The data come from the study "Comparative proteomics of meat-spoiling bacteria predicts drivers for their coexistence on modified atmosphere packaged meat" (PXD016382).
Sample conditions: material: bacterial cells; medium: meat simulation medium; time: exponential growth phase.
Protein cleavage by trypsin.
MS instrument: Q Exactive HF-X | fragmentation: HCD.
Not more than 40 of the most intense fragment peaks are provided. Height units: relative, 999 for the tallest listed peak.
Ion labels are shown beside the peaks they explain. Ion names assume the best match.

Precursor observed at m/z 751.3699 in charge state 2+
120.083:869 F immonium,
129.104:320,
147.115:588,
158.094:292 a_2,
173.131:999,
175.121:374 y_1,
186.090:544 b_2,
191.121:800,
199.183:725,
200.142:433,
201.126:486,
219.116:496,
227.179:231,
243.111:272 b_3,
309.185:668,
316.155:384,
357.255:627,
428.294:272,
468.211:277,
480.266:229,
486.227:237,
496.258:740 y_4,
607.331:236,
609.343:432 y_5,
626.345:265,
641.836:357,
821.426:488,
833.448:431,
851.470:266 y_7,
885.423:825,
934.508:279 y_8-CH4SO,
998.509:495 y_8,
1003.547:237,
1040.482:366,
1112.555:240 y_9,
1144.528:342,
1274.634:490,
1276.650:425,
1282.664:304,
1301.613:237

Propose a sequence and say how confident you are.
  NAGFNM[Oxidation]ELISAYR [99%]